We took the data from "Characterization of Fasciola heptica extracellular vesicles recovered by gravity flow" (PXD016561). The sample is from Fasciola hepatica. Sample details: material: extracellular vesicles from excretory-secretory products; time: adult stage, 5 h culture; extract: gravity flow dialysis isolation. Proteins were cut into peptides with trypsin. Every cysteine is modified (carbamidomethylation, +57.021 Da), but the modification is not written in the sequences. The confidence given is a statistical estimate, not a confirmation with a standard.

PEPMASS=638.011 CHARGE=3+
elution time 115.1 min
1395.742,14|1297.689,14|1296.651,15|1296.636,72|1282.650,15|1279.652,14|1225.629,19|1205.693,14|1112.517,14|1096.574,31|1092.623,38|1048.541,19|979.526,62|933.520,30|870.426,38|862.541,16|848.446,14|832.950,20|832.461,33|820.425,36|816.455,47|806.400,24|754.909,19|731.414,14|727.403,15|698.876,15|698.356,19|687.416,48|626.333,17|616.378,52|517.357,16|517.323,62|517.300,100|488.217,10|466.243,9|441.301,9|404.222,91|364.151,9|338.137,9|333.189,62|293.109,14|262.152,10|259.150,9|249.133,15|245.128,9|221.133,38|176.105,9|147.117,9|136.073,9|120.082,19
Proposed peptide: FTSDQKIIYEAVLAASR
Confidence in the match: firm, 99%
Close rivals: n/a
Mods: none
Intensity explained: 64%
From protein: Xaa-Pro dipeptidase (D915_003212, A0A4E0RIJ6)
Protein positions: 313-329
Labelled peaks: immonium F 120.08, immonium Y 136.07, a2 221.13, y2-17 245.13, y2 262.15, y3 333.19, YEA internal 364.15, y4 404.22, y5 517.30, y6 616.38, y7 687.42, b12(2+) 698.36, y13(2+) 731.41, b13(2+) 754.91, y8 816.46, b7 820.43, y15(2+) 832.46, b8 933.52, y9 979.53, y10 1092.62, b9 1096.57, y11 1205.69, b10 1225.63, b11 1296.65, b12 1395.74